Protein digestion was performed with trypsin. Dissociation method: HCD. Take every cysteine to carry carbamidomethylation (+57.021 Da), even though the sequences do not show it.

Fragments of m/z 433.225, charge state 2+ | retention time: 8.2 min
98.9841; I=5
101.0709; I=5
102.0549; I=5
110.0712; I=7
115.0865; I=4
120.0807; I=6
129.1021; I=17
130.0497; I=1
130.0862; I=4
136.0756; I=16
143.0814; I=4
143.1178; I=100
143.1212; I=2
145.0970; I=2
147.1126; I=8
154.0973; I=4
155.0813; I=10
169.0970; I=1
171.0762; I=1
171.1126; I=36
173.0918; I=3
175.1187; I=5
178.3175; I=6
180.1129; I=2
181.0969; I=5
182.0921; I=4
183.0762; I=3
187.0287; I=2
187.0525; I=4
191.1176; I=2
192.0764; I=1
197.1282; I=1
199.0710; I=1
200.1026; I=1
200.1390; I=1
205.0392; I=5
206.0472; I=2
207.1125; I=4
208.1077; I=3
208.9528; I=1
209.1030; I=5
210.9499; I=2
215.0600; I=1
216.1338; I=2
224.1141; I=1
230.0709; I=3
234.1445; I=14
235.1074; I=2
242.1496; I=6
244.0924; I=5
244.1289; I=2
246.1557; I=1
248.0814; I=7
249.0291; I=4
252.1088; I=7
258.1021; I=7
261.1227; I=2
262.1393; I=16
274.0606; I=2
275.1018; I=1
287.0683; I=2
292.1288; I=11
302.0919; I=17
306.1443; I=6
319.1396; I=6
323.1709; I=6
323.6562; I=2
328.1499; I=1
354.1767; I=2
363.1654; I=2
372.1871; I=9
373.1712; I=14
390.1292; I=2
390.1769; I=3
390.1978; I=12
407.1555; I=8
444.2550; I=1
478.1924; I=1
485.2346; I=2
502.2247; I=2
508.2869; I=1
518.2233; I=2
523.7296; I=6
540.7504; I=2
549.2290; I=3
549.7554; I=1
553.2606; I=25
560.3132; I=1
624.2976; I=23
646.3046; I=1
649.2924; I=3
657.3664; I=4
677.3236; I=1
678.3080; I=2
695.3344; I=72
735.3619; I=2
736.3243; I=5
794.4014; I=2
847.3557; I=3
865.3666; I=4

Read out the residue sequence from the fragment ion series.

For precursor m/z 433.225 and charge 2+: neutral mass 864.435 Da.

With water plus a proton (19.018) as the starting point, the y ladder from the C-terminus reads:
y1 147.1126: +128.0948 = K
y2 262.1393: +115.0267 = D
y3 390.1978: +128.0585 = Q
y4 553.2606: +163.0628 = Y
y5 624.2976: +71.0370 = A
y6 695.3344: +71.0368 = A
y7 794.4014: +99.0670 = V
Spacing between the final y ion and MH+: 71.04 = A

b ions read from the N-terminal end; the starting point is a proton (1.007):
b2 171.1126: +170.1053 = a mass that would fit A + V, or G + L/I
b3 242.1496: +71.0370 = A

It matches AVAAYQDK, which is 864.434 Da by calculation.

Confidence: 99%
Assignments: 101.07: immonium Q, 115.09: int. AA-28, 129.10: y1-18, 130.09: y1-17, 136.08: immonium Y, 143.08: int. AA, 143.12: a2, 147.11: y1, 171.11: b2, 207.11: int. AY-28, 235.11: int. AY, 242.15: b3, 244.09: int. QD, 244.13: y2-18, 262.14: y2, 292.13: int. YQ, 306.14: int. AAY, 363.17: int. AYQ, 372.19: y3-18, 373.17: y3-17, 390.20: y3, 407.16: int. YQD, 478.19: int. AYQD, 553.26: y4, 624.30: y5, 677.32: y6-18, 678.31: y6-17, 695.33: y6, 794.40: y7